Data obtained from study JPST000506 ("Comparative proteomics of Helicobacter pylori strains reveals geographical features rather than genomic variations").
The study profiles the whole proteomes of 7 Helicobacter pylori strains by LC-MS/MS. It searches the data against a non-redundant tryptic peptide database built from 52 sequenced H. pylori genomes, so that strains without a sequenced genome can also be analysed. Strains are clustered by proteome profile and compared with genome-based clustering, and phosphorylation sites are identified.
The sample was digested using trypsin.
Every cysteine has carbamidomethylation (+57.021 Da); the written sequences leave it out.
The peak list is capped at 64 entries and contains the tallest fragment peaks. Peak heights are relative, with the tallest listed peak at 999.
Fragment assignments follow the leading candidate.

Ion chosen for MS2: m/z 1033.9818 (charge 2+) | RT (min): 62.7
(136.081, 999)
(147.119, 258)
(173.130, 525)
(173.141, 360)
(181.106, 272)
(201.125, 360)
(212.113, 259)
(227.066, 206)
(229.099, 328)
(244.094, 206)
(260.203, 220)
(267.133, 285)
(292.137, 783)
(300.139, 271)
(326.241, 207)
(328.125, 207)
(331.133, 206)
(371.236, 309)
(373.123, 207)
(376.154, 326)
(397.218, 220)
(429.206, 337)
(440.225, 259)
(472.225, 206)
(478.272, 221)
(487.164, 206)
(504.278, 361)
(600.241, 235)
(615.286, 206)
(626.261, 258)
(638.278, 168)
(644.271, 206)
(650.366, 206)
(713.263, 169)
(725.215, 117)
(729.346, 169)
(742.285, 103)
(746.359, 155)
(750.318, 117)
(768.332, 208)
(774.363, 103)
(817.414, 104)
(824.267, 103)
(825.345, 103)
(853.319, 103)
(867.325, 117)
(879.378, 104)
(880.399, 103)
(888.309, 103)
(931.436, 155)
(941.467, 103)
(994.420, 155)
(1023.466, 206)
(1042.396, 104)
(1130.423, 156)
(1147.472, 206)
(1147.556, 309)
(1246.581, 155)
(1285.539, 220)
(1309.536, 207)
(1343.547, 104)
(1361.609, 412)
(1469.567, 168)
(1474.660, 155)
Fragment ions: 260.203 -> y2 +IK; 504.278 -> y4 +DE; 746.359 -> y6 +NQ; 817.414 -> y7 +A; 931.436 -> y8 +N; 1147.556 -> y10 +SE; 1246.581 -> y11 +V; 1361.609 -> y12 +D; 1474.660 -> y13 +L; 201.125 -> b2 +SL; 371.236 -> y3-H2O; 615.286 -> y5-NH3; 729.346 -> y6-NH3; 173.130 -> a2
Peptide: SLYQTLDVSENANQDEIK
Chance of being right: 99%
Also possible: none
Molecular formula: C87H139N23O35
Theoretical neutral mass: 2065.9804 Da
Mass error: -15.2 ppm
Matched intensity: 25%
Cleavages seen: 10 of 17
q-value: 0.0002
Protein's organism: Helicobacter pylori
Observed mass: 2065.949 Da